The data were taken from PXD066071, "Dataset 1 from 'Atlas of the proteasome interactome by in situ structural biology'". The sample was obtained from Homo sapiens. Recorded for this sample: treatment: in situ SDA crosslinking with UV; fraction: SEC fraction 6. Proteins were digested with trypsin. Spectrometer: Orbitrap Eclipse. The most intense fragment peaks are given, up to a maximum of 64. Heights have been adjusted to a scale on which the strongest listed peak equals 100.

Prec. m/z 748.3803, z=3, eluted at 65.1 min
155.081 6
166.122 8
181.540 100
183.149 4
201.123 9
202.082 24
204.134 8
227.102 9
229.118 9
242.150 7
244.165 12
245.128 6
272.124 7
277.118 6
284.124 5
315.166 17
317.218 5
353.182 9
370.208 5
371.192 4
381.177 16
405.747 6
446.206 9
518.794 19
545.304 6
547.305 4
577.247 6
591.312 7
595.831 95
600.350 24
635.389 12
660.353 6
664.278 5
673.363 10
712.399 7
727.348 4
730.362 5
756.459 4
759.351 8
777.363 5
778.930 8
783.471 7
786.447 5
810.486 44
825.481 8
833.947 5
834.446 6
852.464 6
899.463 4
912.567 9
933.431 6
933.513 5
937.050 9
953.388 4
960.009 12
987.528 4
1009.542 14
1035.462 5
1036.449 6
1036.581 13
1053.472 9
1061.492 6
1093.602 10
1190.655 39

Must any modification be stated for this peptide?
The answer is no.

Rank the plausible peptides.
#1 SNLMMSLFEPGPEPLPWLGK - almost certain

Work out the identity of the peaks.
595.831 [y11++]; 810.486 [y7]; 1190.655 [y11]; 202.082 [b2]; 600.350 [y5]; 518.794 [y9++]; 315.166 [b3]; 381.177 [internal EPGP]; 1036.581 [y9]; 1093.602 [y10]; 1053.472 [b9]; 201.123 [internal SL]; 446.206 [b4]; 227.102 [internal EP]; 204.134 [y2]; 759.351 [b7-H2O]; 591.312 [internal PGPEPL]; 405.747 [y7++]; 1036.449 [b9-NH3]; 577.247 [b5]; 277.118 [internal FE]; 834.446 [y15++ isotope]; 660.353 [y12++]; 155.081 [internal PG]; 284.124 [internal EPG]; 664.278 [b6]; 777.363 [b7]; 833.947 [y15++]; 1035.462 [b9-H2O]; 317.218 [y3]; 547.305 [y10++]; 899.463 [y16++]